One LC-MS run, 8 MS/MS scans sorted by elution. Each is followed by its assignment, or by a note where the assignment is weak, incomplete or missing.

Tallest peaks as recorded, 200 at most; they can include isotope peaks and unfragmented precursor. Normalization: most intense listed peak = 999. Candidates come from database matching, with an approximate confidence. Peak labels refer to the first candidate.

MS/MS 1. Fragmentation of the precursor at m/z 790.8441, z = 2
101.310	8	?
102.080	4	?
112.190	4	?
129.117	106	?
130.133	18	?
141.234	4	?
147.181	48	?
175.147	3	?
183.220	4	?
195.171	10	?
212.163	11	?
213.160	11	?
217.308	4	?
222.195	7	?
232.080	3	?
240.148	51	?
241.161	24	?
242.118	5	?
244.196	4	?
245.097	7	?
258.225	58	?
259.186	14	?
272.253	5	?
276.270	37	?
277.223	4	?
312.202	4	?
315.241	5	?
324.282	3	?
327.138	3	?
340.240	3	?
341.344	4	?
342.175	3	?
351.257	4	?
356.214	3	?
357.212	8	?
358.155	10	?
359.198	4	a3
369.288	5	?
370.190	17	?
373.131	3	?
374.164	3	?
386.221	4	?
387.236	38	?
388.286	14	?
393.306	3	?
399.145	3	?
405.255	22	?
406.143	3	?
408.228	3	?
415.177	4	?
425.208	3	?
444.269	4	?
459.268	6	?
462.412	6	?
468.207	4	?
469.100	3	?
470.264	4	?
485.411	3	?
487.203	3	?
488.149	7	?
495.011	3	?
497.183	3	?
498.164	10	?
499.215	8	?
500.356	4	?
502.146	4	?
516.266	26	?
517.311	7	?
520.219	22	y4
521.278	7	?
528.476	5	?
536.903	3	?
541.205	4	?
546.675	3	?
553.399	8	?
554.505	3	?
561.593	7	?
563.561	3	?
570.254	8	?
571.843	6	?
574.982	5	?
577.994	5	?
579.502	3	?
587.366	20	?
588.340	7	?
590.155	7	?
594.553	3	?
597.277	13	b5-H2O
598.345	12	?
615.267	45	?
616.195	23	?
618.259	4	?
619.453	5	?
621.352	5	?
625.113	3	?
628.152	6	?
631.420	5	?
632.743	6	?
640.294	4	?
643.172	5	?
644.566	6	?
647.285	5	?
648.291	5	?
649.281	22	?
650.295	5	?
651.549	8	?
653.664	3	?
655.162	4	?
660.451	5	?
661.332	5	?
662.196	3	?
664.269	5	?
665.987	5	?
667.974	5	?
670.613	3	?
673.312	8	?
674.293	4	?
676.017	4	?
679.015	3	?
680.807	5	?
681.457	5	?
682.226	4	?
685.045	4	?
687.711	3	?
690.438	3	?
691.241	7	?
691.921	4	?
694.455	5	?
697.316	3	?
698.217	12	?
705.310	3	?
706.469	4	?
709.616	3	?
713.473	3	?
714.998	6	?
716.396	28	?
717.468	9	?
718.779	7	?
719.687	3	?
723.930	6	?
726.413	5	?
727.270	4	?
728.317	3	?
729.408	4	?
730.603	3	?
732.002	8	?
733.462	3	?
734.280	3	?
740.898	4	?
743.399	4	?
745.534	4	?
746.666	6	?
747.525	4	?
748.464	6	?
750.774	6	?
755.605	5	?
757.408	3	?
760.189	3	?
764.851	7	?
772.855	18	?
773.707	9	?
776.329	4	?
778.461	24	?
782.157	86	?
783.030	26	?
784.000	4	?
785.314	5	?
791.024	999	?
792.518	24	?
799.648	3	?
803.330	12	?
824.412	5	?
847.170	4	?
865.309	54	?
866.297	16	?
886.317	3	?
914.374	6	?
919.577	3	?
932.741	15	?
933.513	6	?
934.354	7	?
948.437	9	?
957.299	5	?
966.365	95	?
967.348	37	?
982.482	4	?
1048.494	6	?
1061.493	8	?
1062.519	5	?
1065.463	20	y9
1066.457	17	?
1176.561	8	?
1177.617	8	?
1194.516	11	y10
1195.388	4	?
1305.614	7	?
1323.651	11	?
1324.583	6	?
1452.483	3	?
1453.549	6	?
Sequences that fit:
* KEEEVTSEEDEEK: probable, 90%

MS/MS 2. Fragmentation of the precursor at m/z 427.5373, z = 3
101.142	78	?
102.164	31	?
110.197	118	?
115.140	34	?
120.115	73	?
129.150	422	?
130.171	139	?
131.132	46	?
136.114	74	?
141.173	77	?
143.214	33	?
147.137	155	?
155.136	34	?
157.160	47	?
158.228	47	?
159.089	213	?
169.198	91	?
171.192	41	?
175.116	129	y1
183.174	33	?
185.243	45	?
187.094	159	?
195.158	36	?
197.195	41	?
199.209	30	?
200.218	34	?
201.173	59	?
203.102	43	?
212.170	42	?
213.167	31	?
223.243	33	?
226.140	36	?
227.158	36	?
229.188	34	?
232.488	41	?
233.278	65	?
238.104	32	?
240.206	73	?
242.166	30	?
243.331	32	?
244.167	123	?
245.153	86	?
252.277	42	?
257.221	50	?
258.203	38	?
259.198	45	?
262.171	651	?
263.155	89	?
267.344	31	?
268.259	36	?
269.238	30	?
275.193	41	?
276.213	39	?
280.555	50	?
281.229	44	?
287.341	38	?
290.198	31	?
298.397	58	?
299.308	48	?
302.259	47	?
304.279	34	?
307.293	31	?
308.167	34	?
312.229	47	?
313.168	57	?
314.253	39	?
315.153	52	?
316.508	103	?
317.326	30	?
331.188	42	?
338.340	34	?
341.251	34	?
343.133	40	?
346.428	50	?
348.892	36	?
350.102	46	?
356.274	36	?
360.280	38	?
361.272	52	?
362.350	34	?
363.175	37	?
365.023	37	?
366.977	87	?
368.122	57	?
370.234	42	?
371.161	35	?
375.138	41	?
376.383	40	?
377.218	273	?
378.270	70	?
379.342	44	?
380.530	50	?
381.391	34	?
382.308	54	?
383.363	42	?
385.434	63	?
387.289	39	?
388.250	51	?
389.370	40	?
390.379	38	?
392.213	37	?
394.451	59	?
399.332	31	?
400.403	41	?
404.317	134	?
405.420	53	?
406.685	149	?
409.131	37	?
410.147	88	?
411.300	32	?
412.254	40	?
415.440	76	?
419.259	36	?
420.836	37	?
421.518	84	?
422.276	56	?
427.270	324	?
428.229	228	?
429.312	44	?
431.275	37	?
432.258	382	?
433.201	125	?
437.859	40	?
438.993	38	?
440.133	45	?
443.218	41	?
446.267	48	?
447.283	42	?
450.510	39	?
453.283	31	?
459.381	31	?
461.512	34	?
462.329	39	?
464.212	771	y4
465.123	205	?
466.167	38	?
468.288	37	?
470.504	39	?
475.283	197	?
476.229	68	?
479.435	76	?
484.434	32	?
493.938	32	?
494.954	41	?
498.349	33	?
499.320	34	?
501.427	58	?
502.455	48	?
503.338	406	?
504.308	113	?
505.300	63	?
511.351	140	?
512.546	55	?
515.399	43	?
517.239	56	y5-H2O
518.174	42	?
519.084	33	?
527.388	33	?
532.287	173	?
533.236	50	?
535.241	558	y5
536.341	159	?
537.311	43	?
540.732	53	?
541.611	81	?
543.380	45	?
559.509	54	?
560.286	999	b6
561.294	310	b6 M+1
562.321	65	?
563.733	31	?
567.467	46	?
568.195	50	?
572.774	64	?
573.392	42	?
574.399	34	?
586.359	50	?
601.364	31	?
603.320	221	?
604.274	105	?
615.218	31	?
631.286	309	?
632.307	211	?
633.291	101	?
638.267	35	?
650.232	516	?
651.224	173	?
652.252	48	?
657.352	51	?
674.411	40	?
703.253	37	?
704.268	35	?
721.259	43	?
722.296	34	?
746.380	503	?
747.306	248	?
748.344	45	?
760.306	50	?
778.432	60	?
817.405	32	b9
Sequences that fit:
* RFGAAGADASDSR: probable, 90%

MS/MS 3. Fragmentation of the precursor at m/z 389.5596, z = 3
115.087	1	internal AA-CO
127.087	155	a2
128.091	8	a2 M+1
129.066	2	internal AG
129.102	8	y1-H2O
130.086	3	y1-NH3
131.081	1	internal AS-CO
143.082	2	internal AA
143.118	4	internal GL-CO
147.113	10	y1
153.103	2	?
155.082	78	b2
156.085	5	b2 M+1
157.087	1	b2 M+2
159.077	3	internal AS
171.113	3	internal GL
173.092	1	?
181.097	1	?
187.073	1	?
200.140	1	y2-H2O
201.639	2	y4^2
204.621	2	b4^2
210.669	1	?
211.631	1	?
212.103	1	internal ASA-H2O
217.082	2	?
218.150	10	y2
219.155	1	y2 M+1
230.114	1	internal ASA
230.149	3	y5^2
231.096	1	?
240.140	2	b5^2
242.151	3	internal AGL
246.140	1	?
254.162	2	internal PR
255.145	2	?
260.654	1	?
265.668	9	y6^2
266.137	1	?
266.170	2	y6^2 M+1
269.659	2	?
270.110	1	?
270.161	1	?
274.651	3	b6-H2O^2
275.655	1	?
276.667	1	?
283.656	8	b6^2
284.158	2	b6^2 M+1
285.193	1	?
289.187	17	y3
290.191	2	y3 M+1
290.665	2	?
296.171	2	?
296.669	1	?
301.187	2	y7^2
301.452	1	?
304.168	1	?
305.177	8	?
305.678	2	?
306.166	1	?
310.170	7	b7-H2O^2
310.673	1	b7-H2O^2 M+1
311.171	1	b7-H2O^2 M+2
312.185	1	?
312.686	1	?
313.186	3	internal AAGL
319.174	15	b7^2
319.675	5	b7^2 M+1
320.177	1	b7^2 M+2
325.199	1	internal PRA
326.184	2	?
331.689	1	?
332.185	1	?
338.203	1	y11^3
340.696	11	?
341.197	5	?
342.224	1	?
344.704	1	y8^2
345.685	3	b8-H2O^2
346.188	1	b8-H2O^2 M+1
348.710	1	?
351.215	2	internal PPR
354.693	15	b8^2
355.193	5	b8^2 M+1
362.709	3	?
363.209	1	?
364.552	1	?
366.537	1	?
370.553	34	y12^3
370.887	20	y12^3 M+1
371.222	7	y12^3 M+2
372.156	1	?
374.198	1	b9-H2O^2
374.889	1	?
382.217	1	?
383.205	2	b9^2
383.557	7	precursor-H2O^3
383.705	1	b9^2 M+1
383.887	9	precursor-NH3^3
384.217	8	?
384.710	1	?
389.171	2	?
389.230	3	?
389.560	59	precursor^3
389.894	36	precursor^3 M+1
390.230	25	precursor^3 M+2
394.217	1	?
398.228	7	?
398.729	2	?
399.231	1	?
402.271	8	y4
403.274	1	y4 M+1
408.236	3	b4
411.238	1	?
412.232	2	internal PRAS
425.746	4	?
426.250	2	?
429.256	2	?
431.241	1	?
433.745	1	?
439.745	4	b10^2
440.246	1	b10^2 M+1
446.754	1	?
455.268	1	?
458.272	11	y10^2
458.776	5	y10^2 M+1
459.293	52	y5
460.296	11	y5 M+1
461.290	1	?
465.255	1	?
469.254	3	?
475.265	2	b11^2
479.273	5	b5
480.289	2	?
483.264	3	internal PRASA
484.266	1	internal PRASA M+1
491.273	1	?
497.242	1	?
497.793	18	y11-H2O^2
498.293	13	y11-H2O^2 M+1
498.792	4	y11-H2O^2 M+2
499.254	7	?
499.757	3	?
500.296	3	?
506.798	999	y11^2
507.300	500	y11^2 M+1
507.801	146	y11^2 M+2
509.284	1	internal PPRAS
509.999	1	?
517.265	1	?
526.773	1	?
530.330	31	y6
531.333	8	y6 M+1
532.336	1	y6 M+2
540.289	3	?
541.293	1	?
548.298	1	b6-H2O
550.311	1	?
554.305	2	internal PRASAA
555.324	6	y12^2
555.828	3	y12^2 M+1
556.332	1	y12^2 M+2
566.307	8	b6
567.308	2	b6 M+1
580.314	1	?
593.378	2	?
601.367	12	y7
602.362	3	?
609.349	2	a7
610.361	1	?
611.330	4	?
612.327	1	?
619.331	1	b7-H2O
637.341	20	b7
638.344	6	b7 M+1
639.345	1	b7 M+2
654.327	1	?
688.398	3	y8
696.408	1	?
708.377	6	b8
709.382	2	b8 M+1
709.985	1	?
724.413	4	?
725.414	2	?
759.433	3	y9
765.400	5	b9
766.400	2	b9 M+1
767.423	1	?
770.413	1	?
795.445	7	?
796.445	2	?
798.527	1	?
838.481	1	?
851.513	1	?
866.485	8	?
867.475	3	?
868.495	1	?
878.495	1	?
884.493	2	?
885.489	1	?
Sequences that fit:
* GPPRASAAGLAAK: secure, 99%

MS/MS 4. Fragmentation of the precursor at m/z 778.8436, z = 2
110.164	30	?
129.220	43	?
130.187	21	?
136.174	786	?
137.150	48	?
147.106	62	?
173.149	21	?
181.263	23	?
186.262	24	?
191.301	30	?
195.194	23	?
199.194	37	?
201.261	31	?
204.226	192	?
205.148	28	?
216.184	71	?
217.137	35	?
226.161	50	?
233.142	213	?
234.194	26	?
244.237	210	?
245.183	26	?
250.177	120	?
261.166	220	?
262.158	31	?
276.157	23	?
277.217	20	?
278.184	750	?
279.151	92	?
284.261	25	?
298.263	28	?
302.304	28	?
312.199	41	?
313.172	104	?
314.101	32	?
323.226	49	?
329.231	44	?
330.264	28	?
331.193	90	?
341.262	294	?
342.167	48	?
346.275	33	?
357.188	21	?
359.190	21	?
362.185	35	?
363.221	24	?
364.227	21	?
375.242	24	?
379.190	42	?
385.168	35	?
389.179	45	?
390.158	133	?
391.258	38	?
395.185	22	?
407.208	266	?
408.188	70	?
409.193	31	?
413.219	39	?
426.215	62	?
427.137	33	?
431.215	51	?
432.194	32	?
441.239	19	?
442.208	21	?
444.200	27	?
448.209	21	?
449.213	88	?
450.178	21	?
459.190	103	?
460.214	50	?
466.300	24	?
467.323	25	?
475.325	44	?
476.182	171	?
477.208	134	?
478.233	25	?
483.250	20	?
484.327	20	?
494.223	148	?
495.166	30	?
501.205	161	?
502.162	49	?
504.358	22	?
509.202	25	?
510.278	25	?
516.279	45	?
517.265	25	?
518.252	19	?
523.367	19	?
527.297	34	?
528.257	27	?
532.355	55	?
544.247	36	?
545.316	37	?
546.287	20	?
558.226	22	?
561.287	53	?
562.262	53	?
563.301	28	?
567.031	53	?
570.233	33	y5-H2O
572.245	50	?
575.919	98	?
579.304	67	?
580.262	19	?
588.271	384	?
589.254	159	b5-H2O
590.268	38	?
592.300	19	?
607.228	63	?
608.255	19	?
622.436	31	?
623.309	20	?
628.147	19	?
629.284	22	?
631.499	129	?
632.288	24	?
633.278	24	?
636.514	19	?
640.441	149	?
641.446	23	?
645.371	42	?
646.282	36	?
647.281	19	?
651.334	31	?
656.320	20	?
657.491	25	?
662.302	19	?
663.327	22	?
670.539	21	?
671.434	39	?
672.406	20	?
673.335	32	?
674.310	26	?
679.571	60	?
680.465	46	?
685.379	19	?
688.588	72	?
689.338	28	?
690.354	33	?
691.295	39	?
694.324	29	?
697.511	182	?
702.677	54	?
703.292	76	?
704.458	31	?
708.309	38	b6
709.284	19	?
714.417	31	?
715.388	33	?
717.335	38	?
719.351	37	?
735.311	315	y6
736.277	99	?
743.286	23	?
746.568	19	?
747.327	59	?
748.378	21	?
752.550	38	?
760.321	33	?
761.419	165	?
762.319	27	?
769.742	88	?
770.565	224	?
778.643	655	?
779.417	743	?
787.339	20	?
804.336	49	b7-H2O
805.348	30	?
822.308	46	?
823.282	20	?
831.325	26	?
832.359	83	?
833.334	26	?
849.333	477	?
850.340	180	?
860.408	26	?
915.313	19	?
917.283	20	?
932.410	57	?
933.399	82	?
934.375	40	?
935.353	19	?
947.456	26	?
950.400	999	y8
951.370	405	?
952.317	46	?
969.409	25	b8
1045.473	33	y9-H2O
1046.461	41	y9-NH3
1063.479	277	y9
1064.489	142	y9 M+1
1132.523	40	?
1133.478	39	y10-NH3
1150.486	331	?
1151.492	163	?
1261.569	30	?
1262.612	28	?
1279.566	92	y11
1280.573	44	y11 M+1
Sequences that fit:
* YNESLTNFSC(+57.02)HGK: probable, 90%

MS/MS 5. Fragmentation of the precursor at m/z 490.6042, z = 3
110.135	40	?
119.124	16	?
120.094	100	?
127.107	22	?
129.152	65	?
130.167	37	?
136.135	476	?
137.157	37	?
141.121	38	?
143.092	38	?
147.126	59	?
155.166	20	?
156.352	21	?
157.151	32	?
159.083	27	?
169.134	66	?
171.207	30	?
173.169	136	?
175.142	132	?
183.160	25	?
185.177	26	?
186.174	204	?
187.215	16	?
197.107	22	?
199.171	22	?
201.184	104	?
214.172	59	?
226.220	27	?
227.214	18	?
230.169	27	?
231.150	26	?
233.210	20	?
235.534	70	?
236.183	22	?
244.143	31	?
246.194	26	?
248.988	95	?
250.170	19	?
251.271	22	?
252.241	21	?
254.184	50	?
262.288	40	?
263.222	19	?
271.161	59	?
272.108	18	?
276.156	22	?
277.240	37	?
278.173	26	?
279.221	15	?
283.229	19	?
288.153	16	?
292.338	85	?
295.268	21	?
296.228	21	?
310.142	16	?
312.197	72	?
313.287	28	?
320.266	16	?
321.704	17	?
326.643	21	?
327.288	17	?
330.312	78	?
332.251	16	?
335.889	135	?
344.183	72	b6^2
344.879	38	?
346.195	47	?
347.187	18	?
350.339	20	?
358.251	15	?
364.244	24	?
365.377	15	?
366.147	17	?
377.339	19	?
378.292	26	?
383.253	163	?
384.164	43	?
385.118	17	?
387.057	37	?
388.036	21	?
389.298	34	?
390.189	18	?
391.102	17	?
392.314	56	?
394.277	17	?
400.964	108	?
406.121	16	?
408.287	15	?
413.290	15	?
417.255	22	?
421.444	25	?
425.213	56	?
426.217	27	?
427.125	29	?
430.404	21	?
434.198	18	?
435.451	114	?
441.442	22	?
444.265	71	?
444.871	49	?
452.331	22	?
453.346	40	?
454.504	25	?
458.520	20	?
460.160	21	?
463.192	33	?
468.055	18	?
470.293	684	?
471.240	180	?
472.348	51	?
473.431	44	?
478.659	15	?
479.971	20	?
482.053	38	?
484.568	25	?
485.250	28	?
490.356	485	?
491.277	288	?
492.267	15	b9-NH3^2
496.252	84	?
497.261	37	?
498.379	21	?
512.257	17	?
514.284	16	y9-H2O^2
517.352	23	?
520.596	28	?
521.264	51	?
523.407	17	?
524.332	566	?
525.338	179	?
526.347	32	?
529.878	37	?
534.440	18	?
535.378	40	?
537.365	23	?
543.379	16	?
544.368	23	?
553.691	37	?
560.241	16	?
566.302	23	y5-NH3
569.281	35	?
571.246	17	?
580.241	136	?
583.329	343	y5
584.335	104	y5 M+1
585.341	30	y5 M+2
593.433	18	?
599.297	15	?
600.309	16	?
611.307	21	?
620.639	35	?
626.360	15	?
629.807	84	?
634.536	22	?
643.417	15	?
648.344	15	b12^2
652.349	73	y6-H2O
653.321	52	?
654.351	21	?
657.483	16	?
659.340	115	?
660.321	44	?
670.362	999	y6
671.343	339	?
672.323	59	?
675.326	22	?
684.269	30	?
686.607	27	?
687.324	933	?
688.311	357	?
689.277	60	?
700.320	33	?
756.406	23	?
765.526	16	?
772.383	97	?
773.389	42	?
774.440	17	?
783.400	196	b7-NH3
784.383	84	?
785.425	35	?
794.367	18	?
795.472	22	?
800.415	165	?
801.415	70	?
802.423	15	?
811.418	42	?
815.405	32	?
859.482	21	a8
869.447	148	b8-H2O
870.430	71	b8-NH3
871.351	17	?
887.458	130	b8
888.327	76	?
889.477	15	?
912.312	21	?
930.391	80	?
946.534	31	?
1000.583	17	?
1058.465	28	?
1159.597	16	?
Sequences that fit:
* NRPGVYISLSAHR: favoured, 75%

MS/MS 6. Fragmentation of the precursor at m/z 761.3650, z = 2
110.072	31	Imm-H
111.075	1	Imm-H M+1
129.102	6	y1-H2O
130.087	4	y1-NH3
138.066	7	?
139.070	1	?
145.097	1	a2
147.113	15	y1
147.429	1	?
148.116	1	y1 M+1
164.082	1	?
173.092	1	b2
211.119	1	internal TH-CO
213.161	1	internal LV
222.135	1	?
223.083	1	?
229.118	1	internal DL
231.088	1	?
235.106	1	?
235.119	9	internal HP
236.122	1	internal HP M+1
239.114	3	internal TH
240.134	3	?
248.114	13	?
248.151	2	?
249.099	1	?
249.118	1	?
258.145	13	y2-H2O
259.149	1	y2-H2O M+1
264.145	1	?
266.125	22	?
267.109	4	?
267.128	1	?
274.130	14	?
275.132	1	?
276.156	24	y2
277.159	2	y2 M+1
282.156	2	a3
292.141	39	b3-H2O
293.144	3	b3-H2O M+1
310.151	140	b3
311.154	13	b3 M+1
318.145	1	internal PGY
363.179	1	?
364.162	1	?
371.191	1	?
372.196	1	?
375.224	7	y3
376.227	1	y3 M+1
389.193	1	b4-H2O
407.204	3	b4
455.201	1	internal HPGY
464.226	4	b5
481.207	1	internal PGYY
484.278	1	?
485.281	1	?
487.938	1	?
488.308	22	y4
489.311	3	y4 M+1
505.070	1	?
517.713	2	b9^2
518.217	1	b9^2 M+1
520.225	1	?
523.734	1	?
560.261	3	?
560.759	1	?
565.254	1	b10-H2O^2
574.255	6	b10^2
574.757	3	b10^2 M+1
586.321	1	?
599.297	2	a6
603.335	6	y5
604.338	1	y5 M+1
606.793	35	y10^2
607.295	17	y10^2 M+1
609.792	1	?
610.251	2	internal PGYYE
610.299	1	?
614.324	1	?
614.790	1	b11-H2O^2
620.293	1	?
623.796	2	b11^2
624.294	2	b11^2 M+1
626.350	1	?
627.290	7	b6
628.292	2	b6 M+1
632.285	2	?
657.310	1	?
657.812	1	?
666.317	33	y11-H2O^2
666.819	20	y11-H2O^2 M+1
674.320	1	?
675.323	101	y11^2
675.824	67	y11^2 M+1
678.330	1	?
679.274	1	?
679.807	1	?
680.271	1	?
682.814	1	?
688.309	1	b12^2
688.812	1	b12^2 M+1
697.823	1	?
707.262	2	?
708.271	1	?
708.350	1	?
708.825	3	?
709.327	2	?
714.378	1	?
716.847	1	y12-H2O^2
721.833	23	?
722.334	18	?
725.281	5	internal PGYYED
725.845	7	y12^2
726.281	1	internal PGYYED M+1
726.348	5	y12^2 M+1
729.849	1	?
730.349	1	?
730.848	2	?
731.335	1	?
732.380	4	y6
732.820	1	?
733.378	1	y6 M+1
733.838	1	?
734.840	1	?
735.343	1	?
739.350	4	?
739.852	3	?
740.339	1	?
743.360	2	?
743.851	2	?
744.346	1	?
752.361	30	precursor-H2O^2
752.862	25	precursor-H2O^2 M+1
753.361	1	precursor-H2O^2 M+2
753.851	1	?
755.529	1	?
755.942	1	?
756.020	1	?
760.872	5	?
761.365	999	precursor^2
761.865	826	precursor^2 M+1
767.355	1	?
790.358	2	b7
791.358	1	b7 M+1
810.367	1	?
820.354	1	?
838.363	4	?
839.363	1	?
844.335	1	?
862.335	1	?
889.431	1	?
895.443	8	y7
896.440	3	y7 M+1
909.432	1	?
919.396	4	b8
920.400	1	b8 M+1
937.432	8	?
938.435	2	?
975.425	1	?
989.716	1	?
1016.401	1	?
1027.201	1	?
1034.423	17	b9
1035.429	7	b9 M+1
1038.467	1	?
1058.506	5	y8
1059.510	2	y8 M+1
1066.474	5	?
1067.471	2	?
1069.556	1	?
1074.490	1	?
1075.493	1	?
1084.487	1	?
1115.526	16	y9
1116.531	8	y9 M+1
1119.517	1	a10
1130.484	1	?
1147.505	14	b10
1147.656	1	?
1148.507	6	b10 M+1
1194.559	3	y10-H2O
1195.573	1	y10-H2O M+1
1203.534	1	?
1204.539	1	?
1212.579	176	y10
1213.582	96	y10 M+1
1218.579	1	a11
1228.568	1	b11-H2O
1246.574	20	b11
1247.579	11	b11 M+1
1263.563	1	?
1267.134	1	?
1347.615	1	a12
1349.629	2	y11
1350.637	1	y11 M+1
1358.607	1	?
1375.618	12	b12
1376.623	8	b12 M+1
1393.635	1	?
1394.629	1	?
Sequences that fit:
* ATHPGYYEDLVEK: secure, 99%

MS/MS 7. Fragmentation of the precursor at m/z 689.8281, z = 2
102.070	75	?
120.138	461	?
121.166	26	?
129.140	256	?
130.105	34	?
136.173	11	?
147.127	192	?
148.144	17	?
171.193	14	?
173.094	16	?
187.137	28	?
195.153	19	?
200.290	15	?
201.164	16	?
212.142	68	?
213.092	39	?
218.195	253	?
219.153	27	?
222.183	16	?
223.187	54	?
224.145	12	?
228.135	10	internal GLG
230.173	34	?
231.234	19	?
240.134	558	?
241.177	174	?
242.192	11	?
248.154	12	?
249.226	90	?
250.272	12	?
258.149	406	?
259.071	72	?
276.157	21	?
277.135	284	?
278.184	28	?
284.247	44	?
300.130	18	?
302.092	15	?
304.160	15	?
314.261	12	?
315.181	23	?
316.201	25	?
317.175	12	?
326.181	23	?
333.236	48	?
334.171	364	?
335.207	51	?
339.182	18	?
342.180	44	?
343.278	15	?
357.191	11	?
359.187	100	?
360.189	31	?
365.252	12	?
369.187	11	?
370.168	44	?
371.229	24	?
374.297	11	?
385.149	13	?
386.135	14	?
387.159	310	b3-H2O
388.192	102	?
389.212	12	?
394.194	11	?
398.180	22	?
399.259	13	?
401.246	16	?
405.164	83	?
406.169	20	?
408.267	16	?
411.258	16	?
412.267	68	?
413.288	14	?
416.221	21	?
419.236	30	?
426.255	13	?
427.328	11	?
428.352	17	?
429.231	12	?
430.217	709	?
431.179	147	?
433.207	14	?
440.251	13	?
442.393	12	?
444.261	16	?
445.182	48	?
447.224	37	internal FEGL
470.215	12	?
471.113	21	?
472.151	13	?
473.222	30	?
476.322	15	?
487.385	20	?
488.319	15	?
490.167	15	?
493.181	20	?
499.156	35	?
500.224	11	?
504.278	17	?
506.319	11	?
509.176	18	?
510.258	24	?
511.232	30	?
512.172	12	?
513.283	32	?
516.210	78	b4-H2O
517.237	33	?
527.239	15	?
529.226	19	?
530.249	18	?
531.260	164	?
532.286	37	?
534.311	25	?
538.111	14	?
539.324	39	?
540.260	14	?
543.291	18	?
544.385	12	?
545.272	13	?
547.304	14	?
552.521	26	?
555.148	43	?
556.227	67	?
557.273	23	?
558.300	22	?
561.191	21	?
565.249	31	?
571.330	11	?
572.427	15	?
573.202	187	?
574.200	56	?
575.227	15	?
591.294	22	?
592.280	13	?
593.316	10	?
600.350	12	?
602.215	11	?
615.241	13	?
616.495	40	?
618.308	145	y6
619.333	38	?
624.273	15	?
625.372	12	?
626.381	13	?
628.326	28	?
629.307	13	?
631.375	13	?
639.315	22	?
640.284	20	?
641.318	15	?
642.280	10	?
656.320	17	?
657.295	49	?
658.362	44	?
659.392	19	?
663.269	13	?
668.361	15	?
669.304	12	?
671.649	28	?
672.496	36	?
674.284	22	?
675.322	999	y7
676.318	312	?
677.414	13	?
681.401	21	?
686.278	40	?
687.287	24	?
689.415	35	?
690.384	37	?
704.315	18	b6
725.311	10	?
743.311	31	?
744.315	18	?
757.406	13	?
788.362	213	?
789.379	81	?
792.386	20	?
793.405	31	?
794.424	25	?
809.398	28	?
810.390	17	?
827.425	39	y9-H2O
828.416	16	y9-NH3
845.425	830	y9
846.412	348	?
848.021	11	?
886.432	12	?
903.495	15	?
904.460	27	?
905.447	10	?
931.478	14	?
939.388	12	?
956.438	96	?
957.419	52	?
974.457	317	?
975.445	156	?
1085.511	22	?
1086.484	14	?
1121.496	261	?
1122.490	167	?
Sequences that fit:
* EQFEGLGSTPDAK: probable, 85%

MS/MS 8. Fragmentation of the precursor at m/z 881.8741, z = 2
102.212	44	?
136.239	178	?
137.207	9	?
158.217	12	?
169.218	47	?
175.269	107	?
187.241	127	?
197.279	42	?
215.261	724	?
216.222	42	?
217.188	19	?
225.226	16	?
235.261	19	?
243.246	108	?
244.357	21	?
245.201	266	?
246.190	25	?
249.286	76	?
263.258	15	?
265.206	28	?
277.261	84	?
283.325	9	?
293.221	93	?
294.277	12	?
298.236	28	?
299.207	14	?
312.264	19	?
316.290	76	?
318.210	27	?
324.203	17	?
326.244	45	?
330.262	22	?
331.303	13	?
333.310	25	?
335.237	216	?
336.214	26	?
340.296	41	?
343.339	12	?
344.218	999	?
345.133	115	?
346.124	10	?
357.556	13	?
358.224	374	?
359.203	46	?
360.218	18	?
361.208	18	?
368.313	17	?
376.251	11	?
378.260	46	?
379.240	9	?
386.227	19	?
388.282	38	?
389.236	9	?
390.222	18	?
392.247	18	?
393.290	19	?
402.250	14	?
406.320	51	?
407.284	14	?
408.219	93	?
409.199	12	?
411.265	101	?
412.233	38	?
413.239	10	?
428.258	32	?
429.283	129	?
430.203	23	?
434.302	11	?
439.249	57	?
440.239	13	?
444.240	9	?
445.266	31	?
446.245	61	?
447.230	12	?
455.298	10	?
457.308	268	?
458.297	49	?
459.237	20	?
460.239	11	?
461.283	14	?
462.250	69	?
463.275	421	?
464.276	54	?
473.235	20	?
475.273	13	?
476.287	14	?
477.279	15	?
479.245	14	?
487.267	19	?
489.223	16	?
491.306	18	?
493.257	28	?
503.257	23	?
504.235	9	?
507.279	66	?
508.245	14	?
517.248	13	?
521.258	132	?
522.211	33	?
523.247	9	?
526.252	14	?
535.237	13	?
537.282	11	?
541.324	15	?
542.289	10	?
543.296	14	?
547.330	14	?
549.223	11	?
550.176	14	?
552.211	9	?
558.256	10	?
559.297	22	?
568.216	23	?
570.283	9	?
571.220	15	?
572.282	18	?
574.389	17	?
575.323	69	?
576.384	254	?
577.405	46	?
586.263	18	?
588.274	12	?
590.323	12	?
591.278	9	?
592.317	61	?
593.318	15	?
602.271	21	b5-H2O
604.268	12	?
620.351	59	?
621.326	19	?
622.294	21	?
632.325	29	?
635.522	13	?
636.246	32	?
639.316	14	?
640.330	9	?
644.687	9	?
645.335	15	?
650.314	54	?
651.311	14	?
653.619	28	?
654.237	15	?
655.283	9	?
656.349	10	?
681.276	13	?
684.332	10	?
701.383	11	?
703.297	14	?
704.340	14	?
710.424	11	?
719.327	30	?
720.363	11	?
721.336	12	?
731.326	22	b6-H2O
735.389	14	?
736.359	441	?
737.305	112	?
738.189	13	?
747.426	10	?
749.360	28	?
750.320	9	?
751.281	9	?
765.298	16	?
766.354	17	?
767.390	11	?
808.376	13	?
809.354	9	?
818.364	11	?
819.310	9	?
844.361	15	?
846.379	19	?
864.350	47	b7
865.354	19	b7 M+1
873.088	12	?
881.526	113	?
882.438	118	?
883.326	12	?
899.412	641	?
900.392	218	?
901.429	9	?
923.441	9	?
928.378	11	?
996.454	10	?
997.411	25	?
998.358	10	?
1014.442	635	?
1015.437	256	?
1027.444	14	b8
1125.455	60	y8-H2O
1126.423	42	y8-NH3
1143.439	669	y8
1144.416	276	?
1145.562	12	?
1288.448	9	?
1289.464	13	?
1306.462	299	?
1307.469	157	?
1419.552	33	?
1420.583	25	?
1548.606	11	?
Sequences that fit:
* VDELYEDYC(+57.02)IQC(+57.02)R: uncertain, 60%

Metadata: The sample: run type: standard. Dissociation method: HCD. Material: synthetic peptides.